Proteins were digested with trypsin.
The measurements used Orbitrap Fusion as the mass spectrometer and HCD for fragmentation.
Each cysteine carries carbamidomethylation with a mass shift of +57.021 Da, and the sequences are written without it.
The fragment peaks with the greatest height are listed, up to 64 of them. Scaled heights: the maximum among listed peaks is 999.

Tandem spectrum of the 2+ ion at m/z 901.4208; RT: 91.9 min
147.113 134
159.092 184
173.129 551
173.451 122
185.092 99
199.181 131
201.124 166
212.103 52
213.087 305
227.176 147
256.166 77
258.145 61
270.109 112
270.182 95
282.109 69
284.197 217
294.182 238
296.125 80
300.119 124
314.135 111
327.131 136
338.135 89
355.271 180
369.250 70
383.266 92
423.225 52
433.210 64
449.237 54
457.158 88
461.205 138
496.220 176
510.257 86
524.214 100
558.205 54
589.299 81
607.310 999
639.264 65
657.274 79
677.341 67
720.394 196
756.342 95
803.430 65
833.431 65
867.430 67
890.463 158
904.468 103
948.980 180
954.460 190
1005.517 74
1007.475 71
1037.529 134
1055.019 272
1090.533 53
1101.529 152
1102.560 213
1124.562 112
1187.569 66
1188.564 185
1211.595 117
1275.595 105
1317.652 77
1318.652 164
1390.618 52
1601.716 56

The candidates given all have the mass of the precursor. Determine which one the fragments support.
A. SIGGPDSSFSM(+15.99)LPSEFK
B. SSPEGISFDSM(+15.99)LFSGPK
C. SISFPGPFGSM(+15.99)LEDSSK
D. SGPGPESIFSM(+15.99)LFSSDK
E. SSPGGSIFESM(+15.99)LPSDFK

A, that is, SIGGPDSSFSM(+15.99)LPSEFK.

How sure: very strong
Labelled peaks:
607.310,y5
173.129,a2
294.182,y2
720.394,y6
954.460,y8
1188.564,y10
201.124,b2
890.463,y8-CH4SO
1101.529,y9
461.205,internal PSEF
327.131,internal GGPD
1037.529,y9-CH4SO
147.113,y1
300.119,internal PDS
1211.595,y11-CH4SO
1124.562,y10-CH4SO
270.109,internal GPD
314.135,internal PSE
1275.595,y11
510.257,y4
589.299,y5-H2O
296.125,internal PSE-H2O
282.109,internal PDS-H2O
867.430,y7
803.430,y7-CH4SO
258.145,b3
1601.716,y15
1390.618,y12
423.225,y3
212.103,internal GGP